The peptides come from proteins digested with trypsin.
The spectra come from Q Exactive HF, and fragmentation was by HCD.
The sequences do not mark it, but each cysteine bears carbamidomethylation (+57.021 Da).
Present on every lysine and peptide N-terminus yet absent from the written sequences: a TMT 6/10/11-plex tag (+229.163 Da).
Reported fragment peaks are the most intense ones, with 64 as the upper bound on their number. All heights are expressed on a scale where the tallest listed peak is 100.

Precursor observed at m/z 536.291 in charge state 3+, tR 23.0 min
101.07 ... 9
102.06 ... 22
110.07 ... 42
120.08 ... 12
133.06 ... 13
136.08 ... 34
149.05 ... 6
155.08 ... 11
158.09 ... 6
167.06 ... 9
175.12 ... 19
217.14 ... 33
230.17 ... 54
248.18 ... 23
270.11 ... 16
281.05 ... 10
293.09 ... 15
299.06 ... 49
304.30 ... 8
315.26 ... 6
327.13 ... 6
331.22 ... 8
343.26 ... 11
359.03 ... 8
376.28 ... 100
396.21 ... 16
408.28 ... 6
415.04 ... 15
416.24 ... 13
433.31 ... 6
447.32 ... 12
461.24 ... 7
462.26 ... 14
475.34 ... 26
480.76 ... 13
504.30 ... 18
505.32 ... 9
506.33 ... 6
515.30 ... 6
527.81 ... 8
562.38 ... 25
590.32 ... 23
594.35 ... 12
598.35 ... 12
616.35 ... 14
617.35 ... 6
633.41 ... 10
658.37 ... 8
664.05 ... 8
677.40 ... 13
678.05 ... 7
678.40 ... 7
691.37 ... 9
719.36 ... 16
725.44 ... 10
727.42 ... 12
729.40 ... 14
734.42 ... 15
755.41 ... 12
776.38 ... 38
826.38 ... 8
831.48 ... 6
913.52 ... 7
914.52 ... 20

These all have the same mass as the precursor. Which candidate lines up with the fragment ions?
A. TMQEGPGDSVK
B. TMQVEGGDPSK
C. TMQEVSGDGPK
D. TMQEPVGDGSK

Answer: A
Match counts for b and y ions: 12 for A, 4 for B, 5 for C and 5 for D.

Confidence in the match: high
Explained peaks: 101.07 [immonium Q], 102.06 [immonium E], 230.17 [tag ion], 270.11 [internal PGD], 327.13 [internal GPGD], 331.22 [b1], 376.28 [y1], 416.24 [y6 2+], 462.26 [b2], 475.34 [y2], 562.38 [y3], 590.32 [b3], 677.40 [y4], 719.36 [b4], 734.42 [y5], 776.38 [b5], 831.48 [y6]